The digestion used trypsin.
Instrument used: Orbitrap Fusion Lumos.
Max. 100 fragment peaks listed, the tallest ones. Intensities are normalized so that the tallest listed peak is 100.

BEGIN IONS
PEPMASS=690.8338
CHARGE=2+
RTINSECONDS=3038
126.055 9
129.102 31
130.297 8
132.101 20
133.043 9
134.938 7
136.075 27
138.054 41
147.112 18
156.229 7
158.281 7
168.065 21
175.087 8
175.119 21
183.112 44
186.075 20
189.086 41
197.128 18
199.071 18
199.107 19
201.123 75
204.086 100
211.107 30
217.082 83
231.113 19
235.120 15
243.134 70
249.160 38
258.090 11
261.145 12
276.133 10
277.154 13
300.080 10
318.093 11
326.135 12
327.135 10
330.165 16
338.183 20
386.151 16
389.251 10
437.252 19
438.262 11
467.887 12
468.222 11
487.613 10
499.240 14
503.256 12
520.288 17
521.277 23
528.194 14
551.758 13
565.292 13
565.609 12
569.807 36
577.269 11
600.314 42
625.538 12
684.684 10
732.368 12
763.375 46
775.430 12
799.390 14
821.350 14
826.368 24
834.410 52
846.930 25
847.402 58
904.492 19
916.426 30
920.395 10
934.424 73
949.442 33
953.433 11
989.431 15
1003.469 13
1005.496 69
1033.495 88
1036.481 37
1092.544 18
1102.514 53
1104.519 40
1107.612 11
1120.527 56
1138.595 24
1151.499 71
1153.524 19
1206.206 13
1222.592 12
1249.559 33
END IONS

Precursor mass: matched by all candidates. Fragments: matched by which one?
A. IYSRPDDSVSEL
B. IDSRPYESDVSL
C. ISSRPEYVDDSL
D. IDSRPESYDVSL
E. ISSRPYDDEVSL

Answer: A
Matches (b and y ions) = 11 for A, 3 for B, 3 for C, 2 for D and 4 for E.

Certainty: 99%
Peak labels: [(132.101, "y(1)+"), (136.075, "Imm-Y"), (243.134, "y(2)-H2O+"), (249.160, "a(2)+"), (261.145, "y(2)+"), (277.154, "b(2)+"), (300.080, "int. DDS-H2O"), (318.093, "int. DDS"), (330.165, "y(3)-H2O+"), (503.256, "b(4)-NH3+"), (520.288, "b(4)+"), (551.758, "b(10)-H2O++"), (600.314, "b(5)-NH3+"), (732.368, "b(6)+"), (847.402, "b(7)+"), (916.426, "b(8)-H2O+"), (934.424, "b(8)+"), (1005.496, "a(9)+"), (1033.495, "b(9)+"), (1102.514, "b(10)-H2O+"), (1104.519, "y(10)+"), (1120.527, "b(10)+"), (1249.559, "b(11)+")]